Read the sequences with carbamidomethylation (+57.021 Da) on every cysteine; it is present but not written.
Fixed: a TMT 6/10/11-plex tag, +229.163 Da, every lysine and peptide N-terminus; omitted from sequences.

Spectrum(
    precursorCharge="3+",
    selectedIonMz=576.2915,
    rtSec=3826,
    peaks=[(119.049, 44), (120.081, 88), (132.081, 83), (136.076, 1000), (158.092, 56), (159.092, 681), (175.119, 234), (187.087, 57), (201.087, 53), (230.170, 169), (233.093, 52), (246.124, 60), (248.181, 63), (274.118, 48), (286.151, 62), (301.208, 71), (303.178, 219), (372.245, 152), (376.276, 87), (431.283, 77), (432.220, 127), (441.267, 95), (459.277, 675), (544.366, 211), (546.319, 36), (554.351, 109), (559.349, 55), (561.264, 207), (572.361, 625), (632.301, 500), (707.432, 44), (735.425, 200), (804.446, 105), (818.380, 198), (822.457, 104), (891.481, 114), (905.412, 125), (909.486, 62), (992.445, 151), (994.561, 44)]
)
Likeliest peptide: AASIYSSWAEEQR (confidence 99%)
Elemental formula: C73[13C]4H116N19[15N]O25 | Monoisotopic mass: 1725.8525 Da | Intensity explained: 91% | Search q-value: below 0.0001 | Protein's organism: Homo sapiens | Precursor neutral mass: 1725.853 Da | Stretches of unproven order: none
Ions assigned: 136.076 (immonium Y); 158.092 (y1-NH3); 159.092 (immonium W); 175.119 (y1); 201.087 (int AE); 230.170 (tag ion); 246.124 (int SW-CO); 274.118 (int SW); 286.151 (y2-NH3); 301.208 (b1); 303.178 (y2); 372.245 (b2); 431.283 (a3); 432.220 (y3); 441.267 (b3-H2O); 459.277 (b3); 544.366 (a4); 554.351 (b4-H2O); 561.264 (y4); 572.361 (b4); 632.301 (y5); 707.432 (a5); 735.425 (b5); 804.446 (b6-H2O); 818.380 (y6); 822.457 (b6); 891.481 (b7-H2O); 905.412 (y7); 909.486 (b7); 992.445 (y8)

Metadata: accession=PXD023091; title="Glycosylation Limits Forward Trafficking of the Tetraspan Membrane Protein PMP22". This one is from Homo sapiens. Sample conditions: strain: HEK293; material: cell lysate; treatment: anti-myc co-immunoprecipitation (PMP22 bait); extract: anti-myc immunoprecipitate; method: TMT 6-plex, MudPIT LC-MS/MS. Proteins were proteolysed with trypsin. Fragmentation type: HCD.